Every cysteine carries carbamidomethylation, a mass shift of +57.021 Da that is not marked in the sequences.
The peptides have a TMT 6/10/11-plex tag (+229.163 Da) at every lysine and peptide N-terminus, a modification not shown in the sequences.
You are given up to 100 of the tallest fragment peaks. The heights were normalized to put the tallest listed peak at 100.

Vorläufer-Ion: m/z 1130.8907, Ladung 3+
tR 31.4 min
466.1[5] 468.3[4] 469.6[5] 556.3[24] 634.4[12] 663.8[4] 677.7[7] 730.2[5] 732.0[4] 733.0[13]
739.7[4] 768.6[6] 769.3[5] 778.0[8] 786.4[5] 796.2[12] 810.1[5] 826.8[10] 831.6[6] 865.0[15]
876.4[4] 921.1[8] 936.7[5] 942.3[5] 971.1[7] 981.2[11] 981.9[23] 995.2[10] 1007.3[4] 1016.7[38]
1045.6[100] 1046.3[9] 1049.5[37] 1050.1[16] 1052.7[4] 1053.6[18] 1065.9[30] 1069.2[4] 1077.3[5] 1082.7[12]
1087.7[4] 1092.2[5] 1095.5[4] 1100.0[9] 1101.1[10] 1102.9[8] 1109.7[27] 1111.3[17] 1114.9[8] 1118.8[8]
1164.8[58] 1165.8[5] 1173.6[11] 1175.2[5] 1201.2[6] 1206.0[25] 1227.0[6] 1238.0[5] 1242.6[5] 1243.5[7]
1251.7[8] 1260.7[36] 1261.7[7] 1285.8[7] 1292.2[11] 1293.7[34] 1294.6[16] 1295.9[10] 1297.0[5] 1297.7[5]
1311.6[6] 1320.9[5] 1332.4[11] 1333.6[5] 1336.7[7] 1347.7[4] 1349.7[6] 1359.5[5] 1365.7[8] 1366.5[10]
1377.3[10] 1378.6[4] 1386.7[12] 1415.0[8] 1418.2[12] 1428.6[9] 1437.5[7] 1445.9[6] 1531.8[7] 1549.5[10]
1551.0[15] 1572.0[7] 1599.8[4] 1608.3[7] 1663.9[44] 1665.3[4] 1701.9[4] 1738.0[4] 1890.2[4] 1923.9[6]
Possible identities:
1. TPQPGSPSPNTPCLPEAAVSQPGSAVASDWR (highly likely, 90%)
Elemental formula: C143[13C]4H229N40[15N]O49S; Monoisotopic mass: 3389.6513 Da; Bonds covered: 13 of 30; Protein: Telomere length regulation protein TEL2 homolog (TELO2, Q9Y4R8); Residues: 632-662
Interpreted peaks:
556.3  b3
634.4  y5
786.4  y7-H2O
921.1  y18^2
981.2  b17^2
1016.7  b18^2
1045.6  y10
1049.5  y20^2
1065.9  b19^2
1100.0  y21^2
1109.7  b20^2
1164.8  b21-H2O^2
1173.6  y11
1206.0  y23^2
1242.6  y12-H2O
1260.7  y12
1261.7  y12 M+1
1293.7  b11
1294.6  b11 M+1
1332.4  y26-H2O^2
1415.0  b27^2
1418.2  y28^2
1551.0  b13
1663.9  b14

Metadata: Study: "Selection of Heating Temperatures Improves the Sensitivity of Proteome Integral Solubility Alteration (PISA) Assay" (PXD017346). Species: Homo sapiens. Sample details: material: cell line lysate. The proteins underwent trypsin digestion. Acquisition: CID on Orbitrap Fusion. Fragment masses are of low resolution, good to about 0.5 m/z.